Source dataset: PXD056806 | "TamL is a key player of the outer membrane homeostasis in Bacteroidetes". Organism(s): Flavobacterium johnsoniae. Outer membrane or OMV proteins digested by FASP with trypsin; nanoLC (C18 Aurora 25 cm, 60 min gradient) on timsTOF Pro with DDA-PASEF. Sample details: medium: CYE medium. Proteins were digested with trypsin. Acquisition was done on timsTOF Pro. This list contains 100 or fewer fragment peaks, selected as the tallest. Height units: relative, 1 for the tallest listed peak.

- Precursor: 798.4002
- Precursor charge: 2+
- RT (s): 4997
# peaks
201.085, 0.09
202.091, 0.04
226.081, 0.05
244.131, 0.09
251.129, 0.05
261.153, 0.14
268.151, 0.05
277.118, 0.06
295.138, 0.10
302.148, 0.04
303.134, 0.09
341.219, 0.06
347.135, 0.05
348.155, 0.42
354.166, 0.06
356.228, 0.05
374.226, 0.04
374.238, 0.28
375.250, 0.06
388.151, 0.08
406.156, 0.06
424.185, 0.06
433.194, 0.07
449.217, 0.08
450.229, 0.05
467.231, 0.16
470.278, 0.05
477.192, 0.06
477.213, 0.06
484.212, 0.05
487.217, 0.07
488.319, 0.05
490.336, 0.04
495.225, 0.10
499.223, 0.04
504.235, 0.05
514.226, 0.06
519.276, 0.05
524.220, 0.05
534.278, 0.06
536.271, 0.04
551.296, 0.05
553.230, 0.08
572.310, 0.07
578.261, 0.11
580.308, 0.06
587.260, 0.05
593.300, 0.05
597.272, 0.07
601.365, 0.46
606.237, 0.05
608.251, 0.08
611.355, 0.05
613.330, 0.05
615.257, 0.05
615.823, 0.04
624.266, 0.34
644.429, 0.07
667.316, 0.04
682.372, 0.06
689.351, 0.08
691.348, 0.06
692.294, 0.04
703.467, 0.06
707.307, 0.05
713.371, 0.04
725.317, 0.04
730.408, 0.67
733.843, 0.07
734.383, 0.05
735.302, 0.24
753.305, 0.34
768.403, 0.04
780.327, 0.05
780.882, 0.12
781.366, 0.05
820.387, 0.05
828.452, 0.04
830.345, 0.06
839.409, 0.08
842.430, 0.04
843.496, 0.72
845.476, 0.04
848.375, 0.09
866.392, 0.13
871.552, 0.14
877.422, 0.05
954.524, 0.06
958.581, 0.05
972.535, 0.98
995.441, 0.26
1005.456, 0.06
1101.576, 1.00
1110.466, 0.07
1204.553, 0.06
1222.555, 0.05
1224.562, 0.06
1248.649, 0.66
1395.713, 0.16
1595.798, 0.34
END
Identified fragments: 261.15 -> y2; 374.24 -> y3; 601.37 -> y5; 730.41 -> y6; 843.50 -> y7; 972.54 -> y8; 1101.58 -> y9; 551.30 -> y9²⁺; 1248.65 -> y10; 1395.71 -> y11; 201.09 -> b2; 348.16 -> b3; 495.23 -> b4; 624.27 -> b5; 753.31 -> b6; 866.39 -> b7; 995.44 -> b8; 1222.56 -> b10; 244.13 -> y2-NH3; 356.23 -> y3-H2O; 713.37 -> y6-NH3; 954.52 -> y8-H2O; 615.82 -> y10-H2O²⁺; 689.35 -> y11-H2O²⁺; 477.21 -> b4-H2O; 735.30 -> b6-H2O; 848.38 -> b7-H2O; 1204.55 -> b10-H2O; 467.23 -> a4; 725.32 -> a6; 1595.80 -> prec; 277.12 -> FE internal; 341.22 -> NIL internal; 424.19 -> FFE internal; 553.23 -> FFEE internal
Match: EAFFEELENILNK
Confidence: 0.99
Mods: none
Calculated monoisotopic mass: 1594.7879 Da
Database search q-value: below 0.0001
Protein's organism: Flavobacterium johnsoniae
Order not fixed by the main ion series: E1-A2, N9-I10, N12-K13